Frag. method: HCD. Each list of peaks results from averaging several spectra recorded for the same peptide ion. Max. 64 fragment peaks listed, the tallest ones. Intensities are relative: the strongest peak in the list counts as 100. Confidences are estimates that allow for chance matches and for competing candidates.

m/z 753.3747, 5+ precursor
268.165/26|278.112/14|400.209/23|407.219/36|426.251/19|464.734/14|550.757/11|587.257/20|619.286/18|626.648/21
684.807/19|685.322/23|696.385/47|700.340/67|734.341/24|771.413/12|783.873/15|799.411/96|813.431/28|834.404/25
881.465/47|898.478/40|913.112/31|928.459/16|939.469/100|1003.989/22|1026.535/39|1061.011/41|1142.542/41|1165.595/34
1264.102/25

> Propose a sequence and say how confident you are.
GHYTQLVVQPLGWYNEPLTVVMHGDDAPQRGER [0.99]

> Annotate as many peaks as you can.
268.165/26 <internal PLG>|278.112/14 <internal YN>|400.209/23 <b7++>|407.219/36 <y7++>|426.251/19 <?>|464.734/14 <y8++>|550.757/11 <y10++>|587.257/20 <b5>|619.286/18 <y11++>|626.648/21 <y17+++>
684.807/19 <y12++>|685.322/23 <?>|696.385/47 <?>|700.340/67 <b6>|734.341/24 <y13++>|771.413/12 <a7>|783.873/15 <y14++>|799.411/96 <b7>|813.431/28 <y7>|834.404/25 <y15++>
881.465/47 <?>|898.478/40 <b8>|913.112/31 <y24+++>|928.459/16 <y8>|939.469/100 <y17++>|1003.989/22 <y18++>|1026.535/39 <b9>|1061.011/41 <y19++>|1142.542/41 <y20++>|1165.595/34 <?>
1264.102/25 <y22++>

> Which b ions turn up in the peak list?
b5, b6, b7, b8 and b9.

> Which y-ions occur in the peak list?
y7, y8, y10, y11, y12, y13, y14, y15, y17, y18, y19, y20, y22 and y24.

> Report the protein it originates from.
Sulfate/thiosulfate import ATP-binding protein CysA (cysA, P16676), residues 303 to 335.

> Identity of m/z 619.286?
The signal at m/z 619.286 is annotated y11++: the last 11 residues (HGDDAPQRGER), charge 2+.